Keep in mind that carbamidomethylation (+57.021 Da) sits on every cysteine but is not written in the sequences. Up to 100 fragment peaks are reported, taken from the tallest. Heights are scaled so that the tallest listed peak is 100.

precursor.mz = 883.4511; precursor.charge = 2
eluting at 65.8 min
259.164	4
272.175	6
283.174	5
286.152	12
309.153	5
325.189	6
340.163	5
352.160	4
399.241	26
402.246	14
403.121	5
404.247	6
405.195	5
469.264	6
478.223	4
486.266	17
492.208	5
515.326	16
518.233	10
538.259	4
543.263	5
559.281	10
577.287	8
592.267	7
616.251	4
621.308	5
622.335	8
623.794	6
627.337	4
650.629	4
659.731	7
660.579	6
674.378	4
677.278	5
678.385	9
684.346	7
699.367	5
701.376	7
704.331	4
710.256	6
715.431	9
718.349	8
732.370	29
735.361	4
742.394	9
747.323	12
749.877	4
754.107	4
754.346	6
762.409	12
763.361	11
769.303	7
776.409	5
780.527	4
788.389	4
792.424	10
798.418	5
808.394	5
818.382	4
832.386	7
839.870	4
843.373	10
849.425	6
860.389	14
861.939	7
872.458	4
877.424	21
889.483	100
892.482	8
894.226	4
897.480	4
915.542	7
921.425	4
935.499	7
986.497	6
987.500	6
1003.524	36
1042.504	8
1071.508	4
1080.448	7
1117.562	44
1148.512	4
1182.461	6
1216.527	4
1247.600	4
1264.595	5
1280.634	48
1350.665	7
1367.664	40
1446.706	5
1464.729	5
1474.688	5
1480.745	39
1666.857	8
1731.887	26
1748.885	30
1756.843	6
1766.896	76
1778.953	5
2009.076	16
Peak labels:
- y3 +VQR, 402.246
- y4 +L, 515.326
- y5 +Y, 678.385
- y6 +N, 792.424
- y7 +P, 889.483
- y8 +N, 1003.524
- y9 +N, 1117.562
- y9²⁺, 559.281
- y10 +Y, 1280.634
- y11 +S, 1367.664
- y11²⁺, 684.346
- y12 +L, 1480.745
- y13 +W, 1666.857
- b2 +VW, 286.152
- b3 +L, 399.241
- b4 +S, 486.266
- b6 +YN, 763.361
- b7 +N, 877.424
- y7-NH3, 872.458
- y8-NH3, 986.497
- y11-NH3, 1350.665
- y12-NH3²⁺, 732.370
- b7-NH3, 860.389
- b9-NH3, 1071.508
- b12-NH3, 1446.706
- a7, 849.425
- int(LSYN), 478.223
- y8-NH3 iso1, 987.500
Best candidate: VWLSYNNPNYLVQR
Match confidence: very high, 99%
Formula: C82H120N22O22
Calculated monoisotopic mass: 1764.8948 Da
Precursor mass error: -4.0 ppm
Matched intensity: 51%
Cleavages seen: 11 of 13
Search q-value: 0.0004
Neutral mass: 1764.888 Da

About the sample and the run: The digest was prepared with trypsin. Mass spectrometer: timsTOF Pro.